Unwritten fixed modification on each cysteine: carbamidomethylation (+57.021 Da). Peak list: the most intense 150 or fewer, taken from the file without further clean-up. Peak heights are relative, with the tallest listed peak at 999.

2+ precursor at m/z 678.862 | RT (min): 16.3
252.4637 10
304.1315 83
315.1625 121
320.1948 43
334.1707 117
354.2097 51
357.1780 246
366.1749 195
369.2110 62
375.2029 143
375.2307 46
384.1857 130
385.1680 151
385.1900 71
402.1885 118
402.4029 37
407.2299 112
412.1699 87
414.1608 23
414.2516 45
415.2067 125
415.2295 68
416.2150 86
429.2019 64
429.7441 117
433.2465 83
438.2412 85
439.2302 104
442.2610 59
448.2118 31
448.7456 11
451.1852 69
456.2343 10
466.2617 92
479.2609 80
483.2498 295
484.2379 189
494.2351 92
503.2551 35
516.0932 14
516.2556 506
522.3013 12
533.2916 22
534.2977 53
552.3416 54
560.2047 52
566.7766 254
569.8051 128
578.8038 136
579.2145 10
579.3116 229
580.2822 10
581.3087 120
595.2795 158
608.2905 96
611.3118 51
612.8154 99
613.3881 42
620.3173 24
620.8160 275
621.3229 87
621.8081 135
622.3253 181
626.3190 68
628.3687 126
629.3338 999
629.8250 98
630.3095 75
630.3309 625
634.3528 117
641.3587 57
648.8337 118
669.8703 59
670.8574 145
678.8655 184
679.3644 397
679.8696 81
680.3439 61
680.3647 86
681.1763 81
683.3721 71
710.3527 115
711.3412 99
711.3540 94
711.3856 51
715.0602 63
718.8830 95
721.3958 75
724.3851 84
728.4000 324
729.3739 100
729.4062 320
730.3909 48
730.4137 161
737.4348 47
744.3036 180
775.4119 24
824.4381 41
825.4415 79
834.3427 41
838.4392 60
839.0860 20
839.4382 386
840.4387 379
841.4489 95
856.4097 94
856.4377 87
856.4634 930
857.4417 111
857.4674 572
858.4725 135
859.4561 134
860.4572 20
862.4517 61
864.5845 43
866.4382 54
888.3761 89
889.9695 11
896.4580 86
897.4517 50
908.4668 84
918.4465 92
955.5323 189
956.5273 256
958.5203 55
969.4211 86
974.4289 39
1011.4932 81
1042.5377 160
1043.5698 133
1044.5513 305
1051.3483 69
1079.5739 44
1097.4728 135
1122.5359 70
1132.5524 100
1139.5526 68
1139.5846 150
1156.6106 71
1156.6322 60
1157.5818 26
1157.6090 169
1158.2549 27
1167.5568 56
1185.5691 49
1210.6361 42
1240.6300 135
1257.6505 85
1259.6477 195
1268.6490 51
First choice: VTNSVQVITHMK
Assignment confidence: confident
Chemical formula: C58H101N17O18S
Share of listed intensity explained: 40%
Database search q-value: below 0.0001
Observed mass: 1355.709 Da
Marked peaks:
- y(3), 415.21
- y(4), 516.26
- y(7), 856.46
- y(8), 955.53
- y(10), 1156.61
- y(10)(2+), 578.80
- y(11), 1257.65
- b(3), 315.16
- b(4), 402.19
- b(6), 629.33
- b(7), 728.40
- b(10), 1079.57
- b(11), 1210.64
- y(6)-17, 711.39
- y(7)-18, 838.44
- y(7)-17, 839.44
- y(10)-17, 1139.58
- y(10)-18(2+), 569.81
- y(11)-17, 1240.63
- y(11)-18(2+), 620.32
- y(11)-17(2+), 620.82
- b(4)-18, 384.19
- b(4)-17, 385.17
- b(5)-18, 483.25
- b(5)-17, 484.24
- b(6)-18, 611.31
- b(8)-17, 824.44
- p-18(2+), 669.87
- p(2+), 678.87
- internal QVIT, 442.26
- b(4)-18 isotope, 385.19
- y(11)-17(2+) isotope, 621.32
- y(7)-17 isotope, 840.44
- y(7)-17 2nd isotope, 841.45
- y(7) isotope, 857.47
- y(7) 2nd isotope, 858.47

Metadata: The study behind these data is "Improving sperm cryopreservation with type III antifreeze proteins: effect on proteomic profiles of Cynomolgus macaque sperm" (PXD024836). Sample details: organism: Macaca fascicularis; material: sperm. Proteins were proteolysed with trypsin. Measured on timsTOF Pro.